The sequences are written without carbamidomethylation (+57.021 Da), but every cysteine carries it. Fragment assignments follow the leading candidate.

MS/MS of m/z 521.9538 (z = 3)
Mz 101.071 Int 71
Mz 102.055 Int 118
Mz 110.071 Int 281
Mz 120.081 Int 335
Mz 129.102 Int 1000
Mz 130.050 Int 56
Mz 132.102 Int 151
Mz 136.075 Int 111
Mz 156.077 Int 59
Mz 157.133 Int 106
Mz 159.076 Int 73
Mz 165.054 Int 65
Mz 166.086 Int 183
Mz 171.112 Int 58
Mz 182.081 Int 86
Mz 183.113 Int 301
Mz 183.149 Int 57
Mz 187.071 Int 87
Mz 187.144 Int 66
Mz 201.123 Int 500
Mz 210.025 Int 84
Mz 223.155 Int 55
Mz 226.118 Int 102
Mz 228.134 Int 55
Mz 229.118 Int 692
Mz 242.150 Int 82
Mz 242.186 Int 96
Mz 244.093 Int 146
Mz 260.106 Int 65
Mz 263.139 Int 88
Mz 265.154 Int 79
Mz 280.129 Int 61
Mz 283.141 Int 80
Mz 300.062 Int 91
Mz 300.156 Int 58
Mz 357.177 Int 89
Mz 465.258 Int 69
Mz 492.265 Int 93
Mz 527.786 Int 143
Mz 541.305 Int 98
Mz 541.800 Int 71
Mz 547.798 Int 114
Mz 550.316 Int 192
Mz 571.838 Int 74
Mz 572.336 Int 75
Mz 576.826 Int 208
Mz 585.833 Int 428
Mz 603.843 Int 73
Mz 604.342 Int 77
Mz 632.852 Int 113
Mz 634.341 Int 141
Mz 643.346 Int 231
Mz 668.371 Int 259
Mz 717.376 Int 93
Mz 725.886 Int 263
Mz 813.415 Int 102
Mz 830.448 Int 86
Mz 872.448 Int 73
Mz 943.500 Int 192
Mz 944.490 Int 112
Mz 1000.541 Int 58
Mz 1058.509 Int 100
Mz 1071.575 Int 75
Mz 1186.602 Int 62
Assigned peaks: 166.086: y1, 265.154: y2, 547.798: y10²⁺, 604.342: y11²⁺, 632.852: y12²⁺, 668.371: y13²⁺, 725.886: y14²⁺, 229.118: b2, 300.156: b3, 357.177: b4, 1000.541: b10, 717.376: y14-NH3²⁺, 492.265: b10-NH3²⁺, 201.123: a2, 242.150: internal-AGL, 244.093: internal-DAG, 120.081: F immonium
Top candidate: LDAGLARTTTGNKVF
ID confidence: 99%
Mods: none
Calculated monoisotopic mass: 1562.8417 Da
Precursor mass error: -1.3 ppm
Bond coverage: 8 of 14
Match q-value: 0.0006
Taxon: Homo sapiens
Precursor neutral mass: 1562.840 Da
Residues the ladder does not order: A6-T10, G11-K13

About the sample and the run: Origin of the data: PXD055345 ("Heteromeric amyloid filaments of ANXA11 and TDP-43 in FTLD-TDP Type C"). Taxonomy: Homo sapiens. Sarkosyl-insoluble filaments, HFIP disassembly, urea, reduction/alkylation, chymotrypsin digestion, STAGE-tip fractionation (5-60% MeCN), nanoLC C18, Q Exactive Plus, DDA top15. Recorded for this sample: material: prefrontal cortex, sarkosyl-insoluble filament extract; clinical group: FTLD-TDP type C; extract: sarkosyl-insoluble, chymotrypsin digest; fraction: 1. Peptides were generated by digestion with chymotrypsin. Measured on Q Exactive Plus (HCD).